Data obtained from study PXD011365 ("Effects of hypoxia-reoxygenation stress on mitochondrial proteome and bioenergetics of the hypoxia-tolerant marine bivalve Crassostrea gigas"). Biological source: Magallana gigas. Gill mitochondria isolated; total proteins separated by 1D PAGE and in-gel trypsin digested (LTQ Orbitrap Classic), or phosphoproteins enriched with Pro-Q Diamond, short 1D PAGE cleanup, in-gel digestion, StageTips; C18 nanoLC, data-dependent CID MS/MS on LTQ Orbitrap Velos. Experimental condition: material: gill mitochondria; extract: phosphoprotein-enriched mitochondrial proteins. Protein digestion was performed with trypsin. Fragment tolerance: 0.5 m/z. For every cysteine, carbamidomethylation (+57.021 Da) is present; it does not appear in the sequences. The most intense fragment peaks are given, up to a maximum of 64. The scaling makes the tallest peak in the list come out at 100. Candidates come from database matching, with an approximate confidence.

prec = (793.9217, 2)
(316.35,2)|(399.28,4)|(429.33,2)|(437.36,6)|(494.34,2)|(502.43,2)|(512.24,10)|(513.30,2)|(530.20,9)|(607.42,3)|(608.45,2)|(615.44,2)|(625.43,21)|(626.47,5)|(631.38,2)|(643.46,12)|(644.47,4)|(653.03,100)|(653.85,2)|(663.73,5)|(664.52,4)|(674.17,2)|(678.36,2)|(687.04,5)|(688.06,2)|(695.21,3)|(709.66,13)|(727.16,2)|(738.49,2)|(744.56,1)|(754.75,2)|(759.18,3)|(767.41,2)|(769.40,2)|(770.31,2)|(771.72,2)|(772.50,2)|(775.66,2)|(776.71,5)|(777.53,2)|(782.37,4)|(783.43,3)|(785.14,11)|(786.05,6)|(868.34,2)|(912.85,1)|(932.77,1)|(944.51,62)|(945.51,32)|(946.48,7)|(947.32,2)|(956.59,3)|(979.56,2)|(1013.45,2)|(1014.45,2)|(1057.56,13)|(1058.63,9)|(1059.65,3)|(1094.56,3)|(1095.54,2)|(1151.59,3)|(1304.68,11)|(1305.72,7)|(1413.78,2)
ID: TISDILPTDTNLQR (90%)
Formula: C67H115N19O25; Theoretical neutral mass: 1585.8312 Da; Error: -1.5 ppm; Backbone bonds with an ion: 3 of 13; Protein: G-protein coupled receptor 133 (A0A8W8NH01); Protein's organism: Magallana gigas; Order not fixed by the main ion series: T1-I2, S3-L6, P7-D9, T10-R14
Interpreted peaks: b5-H2O or y4-H2O 512.24 | b5 or y4 530.20 | b6-H2O 625.43 | b6-H2O M+1 626.47 | y5 631.38 | b6 643.46 | b6 M+1 644.47 | y12++ 687.04 | precursor-H2O++ 785.14 | y8 944.51 | y8 M+1 945.51 | b9 956.59 | y9 or b10 1057.56